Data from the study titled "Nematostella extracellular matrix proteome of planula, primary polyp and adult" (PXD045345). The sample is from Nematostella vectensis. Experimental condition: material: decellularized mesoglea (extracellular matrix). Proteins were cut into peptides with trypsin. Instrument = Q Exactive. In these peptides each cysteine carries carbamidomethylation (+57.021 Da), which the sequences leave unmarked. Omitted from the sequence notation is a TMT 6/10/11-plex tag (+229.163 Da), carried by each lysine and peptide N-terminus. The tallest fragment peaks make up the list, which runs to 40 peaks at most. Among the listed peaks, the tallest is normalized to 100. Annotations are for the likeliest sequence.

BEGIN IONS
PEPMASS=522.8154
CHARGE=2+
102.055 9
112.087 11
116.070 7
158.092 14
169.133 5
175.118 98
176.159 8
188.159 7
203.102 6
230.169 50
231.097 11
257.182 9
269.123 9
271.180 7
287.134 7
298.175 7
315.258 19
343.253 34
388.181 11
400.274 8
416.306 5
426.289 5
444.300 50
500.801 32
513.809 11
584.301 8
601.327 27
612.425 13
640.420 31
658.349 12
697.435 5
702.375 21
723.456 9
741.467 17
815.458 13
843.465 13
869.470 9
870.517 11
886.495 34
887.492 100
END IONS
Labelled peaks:
m/z 175.12: y1
m/z 601.33: y5
m/z 702.38: y6
m/z 343.25: b1
m/z 444.30: b2
m/z 640.42: b4
m/z 741.47: b5
m/z 870.52: b6
m/z 158.09: y1-NH3
m/z 287.13: y2-NH3
m/z 388.18: y3-NH3
m/z 584.30: y5-NH3
m/z 426.29: b2-H2O
m/z 723.46: b5-H2O
m/z 315.26: a1
m/z 416.31: a2
m/z 612.43: a4
m/z 513.81: precursor-H2O^2
m/z 203.10: int. TE-CO
m/z 231.10: int. TE
m/z 298.18: int. TPV
m/z 102.06: imm E
m/z 112.09: imm R-NH3
m/z 230.17: tag ion
ID: LTPVTER, probability 99%
Modifications: only the fixed ones
Elemental formula: C43[13C]4H82N11[15N]O14
Precursor error: -1.5 ppm
Backbone bonds with an ion: 5 of 6
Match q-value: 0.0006
Protein: Proteasome subunit beta (NEMVEDRAFT_v1g101124, A7S1L2)
Protein positions: 31-37
Protein's organism: Nematostella vectensis
Observed mass: 1043.616 Da
Stretches of unproven order: P3-V4